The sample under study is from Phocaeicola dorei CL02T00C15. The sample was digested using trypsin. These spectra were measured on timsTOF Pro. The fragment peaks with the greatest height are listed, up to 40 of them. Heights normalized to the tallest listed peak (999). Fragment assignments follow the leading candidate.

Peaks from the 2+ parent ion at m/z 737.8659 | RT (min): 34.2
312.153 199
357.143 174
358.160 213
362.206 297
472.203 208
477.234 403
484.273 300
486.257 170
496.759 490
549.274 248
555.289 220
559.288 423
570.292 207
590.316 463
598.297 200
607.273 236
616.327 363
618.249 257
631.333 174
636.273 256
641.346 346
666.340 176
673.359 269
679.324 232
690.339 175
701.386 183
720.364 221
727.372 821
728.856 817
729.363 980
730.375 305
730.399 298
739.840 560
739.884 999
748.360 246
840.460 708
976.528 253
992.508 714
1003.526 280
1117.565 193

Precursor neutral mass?
1473.717 Da, the result of (m/z minus 1.00728) times 2.

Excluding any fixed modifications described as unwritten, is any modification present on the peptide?
No, there is none to report.

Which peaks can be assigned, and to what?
{"362.206": "y3 +SQK", "477.234": "y4 +D", "590.316": "y5 +I", "727.372": "y6 +H", "840.460": "y7 +I", "1003.526": "y8 +Y", "1117.565": "y9 +N", "559.288": "y9++", "358.160": "b3 +EDI", "472.203": "b4 +N", "748.360": "b6 +YI", "618.249": "b5-NH3", "720.364": "a6", "728.856": "precursor-H2O++", "729.363": "precursor-NH3++"}

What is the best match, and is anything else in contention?
EDINYIHIDSQK
Chance of being right: 0.99
Next best: n/a

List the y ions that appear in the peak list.
y3, y4, y5, y6, y7, y8 and y9.